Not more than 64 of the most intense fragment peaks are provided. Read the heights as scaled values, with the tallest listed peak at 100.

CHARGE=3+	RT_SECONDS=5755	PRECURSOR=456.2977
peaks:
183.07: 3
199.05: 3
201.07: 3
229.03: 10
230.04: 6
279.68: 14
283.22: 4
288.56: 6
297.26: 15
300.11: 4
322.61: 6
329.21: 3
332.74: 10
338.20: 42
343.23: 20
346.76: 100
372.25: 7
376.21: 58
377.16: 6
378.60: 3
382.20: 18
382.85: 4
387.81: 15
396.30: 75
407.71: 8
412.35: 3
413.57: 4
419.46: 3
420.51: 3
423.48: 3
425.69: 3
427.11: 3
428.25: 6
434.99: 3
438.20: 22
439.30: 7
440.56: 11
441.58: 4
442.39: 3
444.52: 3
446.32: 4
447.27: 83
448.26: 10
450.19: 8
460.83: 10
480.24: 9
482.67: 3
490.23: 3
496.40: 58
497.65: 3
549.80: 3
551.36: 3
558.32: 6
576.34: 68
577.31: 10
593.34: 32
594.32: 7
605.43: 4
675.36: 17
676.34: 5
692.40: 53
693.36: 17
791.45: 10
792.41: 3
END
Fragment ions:
| m/z | ion |
|---|---|
| 376.21 | y_1 +K(+229.16) |
| 447.27 | y_2 +A |
| 576.34 | y_3 +E |
| 675.36 | y_4 +V |
| 338.20 | y_4 2+ |
| 387.81 | y_5 2+ +V |
| 480.24 | b_2 +(+229.16)-HL |
| 593.34 | b_3 +L |
| 297.26 | b_3 2+ |
| 692.40 | b_4 +V |
| 346.76 | b_4 2+ |
| 791.45 | b_5 +V |
| 396.30 | b_5 2+ |
| 460.83 | b_6 2+ +E |
| 496.40 | b_7 2+ +A |
| 558.32 | y_3-H2O |
| 377.16 | y_1 13C |
| 448.26 | y_2 13C |
| 577.31 | y_3 13C |
| 594.32 | b_3 13C |
| 676.34 | y_4 13C |
| 693.36 | b_4 13C |
| 792.41 | b_5 13C |
Putative peptide: (+229.16)-HLLVVEAK(+229.16)
Reliability: 99%
Other possibilities: none
Modifications: a TMT 6/10/11-plex tag on the N-terminus and a TMT 6/10/11-plex tag on K8
Formula: C58[13C]8H113N13[15N]2O15
Calculated mass: 1365.8750 Da
Bond coverage: 6 of 7
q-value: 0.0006
Protein's organism: Mus musculus
Order not shown by the fragments: H1-L2

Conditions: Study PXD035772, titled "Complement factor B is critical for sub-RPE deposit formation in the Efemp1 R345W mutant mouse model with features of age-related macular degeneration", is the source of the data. Organism: Mus musculus. Whole eyes minus lens; reduction, alkylation, ethanol-chloroform precipitation, trypsin digestion, TMT11 labelling, pooled, high-pH reversed-phase fractionation into 12 fractions, SPS-MS3 on Orbitrap Fusion Lumos. The peptides come from proteins digested with trypsin. The spectra come from Orbitrap Fusion Lumos, and fragmentation was by CID. Low-resolution MS/MS; allow 0.5 m/z on fragment masses.